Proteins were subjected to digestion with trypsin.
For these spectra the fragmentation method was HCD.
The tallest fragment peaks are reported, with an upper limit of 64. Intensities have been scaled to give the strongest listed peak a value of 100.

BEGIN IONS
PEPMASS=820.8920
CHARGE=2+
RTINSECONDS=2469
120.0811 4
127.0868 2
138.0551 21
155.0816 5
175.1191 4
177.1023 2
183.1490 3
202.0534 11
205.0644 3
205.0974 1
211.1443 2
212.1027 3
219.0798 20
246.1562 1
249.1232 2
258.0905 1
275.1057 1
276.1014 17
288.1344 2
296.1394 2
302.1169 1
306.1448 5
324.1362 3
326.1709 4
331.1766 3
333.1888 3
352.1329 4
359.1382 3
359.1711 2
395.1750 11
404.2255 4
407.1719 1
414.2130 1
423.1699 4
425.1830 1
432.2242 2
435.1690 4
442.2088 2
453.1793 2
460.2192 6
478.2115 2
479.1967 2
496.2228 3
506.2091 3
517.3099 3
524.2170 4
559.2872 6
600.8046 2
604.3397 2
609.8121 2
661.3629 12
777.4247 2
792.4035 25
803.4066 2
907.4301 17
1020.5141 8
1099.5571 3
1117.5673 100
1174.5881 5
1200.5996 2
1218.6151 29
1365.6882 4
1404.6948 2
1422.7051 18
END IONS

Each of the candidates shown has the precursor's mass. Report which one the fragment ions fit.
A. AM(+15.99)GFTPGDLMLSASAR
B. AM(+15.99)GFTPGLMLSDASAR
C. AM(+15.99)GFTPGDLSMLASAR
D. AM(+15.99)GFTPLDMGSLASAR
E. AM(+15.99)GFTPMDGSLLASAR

Choice D, AM(+15.99)GFTPLDMGSLASAR.

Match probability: 99%
Ions assigned: 175.1191 (y1+ +R) | 246.1562 (y2+ +A) | 333.1888 (y3+ +S) | 404.2255 (y4+ +A) | 517.3099 (y5+ +L) | 604.3397 (y6+ +S) | 661.3629 (y7+ +G) | 792.4035 (y8+ +M) | 907.4301 (y9+ +D) | 1020.5141 (y10+ +L) | 1117.5673 (y11+ +P) | 559.2872 (y11++) | 1218.6151 (y12+ +T) | 609.8121 (y12++) | 1365.6882 (y13+ +F) | 1422.7051 (y14+ +G) | 219.0798 (b2+ +AM(+15.99)) | 276.1014 (b3+ +G) | 423.1699 (b4+ +F) | 524.2170 (b5+ +T) | 1099.5571 (y11-H2O+) | 1200.5996 (y12-H2O+) | 600.8046 (y12-H2O++) | 1404.6948 (y14-H2O+) | 155.0816 (b2-CH4SO+) | 212.1027 (b3-CH4SO+) | 258.0905 (b3-H2O+) | 359.1711 (b4-CH4SO+) | 460.2192 (b5-CH4SO+) | 506.2091 (b5-H2O+) | 395.1750 (a4+) | 496.2228 (a5+) | 177.1023 (internal GF-CO) | 183.1490 (internal PL-CO) | 205.0644 (internal M(+15.99)G) | 205.0974 (internal GF) | 211.1443 (internal PL) | 249.1232 (internal FT) | 288.1344 (internal GFT-H2O) | 306.1448 (internal GFT) | 326.1709 (internal PLD) | 352.1329 (internal M(+15.99)GF) | 453.1793 (internal M(+15.99)GFT) | 120.0811 (immonium F)